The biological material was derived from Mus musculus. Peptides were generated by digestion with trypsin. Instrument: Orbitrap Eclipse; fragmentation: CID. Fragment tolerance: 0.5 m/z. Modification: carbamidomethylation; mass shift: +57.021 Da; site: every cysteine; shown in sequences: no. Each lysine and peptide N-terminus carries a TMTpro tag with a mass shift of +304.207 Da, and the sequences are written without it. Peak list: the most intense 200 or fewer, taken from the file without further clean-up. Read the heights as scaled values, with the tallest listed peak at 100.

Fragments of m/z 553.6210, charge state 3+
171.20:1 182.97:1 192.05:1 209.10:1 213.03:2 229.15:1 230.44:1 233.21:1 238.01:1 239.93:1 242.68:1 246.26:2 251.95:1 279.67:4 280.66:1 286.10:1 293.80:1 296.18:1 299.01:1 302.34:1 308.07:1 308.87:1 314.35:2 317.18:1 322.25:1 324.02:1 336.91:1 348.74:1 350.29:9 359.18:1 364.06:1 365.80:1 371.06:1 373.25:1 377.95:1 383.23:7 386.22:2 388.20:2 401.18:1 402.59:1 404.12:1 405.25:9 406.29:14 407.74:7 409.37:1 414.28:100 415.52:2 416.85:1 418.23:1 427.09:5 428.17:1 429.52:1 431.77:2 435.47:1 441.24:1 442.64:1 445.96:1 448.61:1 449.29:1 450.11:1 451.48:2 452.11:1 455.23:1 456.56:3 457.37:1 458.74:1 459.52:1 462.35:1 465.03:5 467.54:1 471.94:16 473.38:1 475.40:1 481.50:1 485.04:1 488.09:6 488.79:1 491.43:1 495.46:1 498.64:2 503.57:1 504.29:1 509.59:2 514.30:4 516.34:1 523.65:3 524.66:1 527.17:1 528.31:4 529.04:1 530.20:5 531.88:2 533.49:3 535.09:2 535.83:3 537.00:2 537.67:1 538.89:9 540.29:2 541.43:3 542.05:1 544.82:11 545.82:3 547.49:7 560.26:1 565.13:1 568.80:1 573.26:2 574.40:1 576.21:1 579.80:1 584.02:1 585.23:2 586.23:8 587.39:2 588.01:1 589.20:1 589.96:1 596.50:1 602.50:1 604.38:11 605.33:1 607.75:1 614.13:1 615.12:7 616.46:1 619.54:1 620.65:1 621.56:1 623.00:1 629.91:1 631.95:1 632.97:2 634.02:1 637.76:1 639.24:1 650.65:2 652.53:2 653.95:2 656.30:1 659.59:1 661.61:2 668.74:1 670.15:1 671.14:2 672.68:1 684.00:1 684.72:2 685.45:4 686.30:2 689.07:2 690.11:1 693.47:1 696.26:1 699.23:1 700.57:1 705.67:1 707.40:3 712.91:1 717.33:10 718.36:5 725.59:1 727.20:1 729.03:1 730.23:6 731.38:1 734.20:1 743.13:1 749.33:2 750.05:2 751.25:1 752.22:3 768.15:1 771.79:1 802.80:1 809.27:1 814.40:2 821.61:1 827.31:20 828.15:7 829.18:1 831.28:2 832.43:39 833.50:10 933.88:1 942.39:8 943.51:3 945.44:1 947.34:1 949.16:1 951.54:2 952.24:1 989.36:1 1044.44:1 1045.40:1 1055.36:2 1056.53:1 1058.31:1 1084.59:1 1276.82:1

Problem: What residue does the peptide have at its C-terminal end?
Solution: Arginine, i.e. R.

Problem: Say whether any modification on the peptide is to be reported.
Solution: No modifications to list.

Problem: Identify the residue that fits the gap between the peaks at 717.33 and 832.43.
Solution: The spacing comes out at 115.10. That corresponds to aspartate (D), residue mass 115.03.

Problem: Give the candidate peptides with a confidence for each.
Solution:
* TPTLDPDTMHAR - 99%

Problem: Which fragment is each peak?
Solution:
y(3): 383.23
y(7)-H2O++: 405.25
b(1): 406.29
y(7)++: 414.28
y(8)++: 471.94
y(4): 514.30
y(9)++: 528.31
b(8)++: 573.26
b(3)-H2O: 586.23
b(3)-H2O M+1: 587.39
b(3): 604.38
b(3) M+1: 605.33
y(5): 615.12
b(10)++: 707.40
b(4): 717.33
b(4) M+1: 718.36
y(6): 730.23
y(6) M+1: 731.38
y(7): 827.31
y(7) M+1: 828.15
b(5): 832.43
b(5) M+1: 833.50
y(8): 942.39
y(8) M+1: 943.51

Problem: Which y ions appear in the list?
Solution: y3, y4, y5, y6, y7, y8 and y9.